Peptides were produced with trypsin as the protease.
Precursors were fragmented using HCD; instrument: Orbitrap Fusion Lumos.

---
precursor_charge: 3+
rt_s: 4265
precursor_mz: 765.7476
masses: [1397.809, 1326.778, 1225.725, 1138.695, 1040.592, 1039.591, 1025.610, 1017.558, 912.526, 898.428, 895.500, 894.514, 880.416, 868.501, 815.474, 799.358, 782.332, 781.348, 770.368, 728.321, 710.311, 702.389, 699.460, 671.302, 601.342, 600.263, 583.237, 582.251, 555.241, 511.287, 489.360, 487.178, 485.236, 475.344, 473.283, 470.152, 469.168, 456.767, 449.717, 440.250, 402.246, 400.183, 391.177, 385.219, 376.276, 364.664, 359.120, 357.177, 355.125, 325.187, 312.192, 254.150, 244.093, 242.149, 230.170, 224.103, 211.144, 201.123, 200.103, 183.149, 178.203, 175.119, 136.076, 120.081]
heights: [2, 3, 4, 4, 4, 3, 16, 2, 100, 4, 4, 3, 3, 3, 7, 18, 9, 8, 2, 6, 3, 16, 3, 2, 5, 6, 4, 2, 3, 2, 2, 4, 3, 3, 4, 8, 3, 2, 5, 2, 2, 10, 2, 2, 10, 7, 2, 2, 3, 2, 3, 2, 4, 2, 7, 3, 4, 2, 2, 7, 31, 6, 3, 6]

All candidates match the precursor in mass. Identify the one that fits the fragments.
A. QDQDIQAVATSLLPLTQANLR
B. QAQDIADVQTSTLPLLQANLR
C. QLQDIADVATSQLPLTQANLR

Answer: A

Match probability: 99%
Explained peaks: [(175.119, "y1"), (183.149, "int LP-CO"), (200.103, "int QA"), (201.123, "int SL"), (211.144, "int LP"), (242.149, "int IQ"), (244.093, "b2"), (312.192, "int PLT"), (355.125, "b3-NH3"), (357.177, "int QDI"), (359.120, "int DQD"), (385.219, "y3-NH3"), (402.246, "y3"), (440.250, "int PLTQ"), (456.767, "y8^2"), (469.168, "b4-H2O"), (470.152, "b4-NH3"), (473.283, "y4"), (485.236, "int QDIQ"), (487.178, "b4"), (511.287, "int PLTQA"), (582.251, "b5-H2O"), (583.237, "b5-NH3"), (600.263, "b5"), (601.342, "y5"), (702.389, "y6"), (710.311, "b6-H2O"), (728.321, "b6"), (781.348, "b7-H2O"), (782.332, "b7-NH3"), (799.358, "b7"), (815.474, "y7"), (880.416, "b8-H2O"), (894.514, "y8-H2O"), (895.500, "y8-NH3"), (898.428, "b8"), (912.526, "y8"), (1025.610, "y9"), (1138.695, "y10"), (1225.725, "y11"), (1326.778, "y12"), (1397.809, "y13")]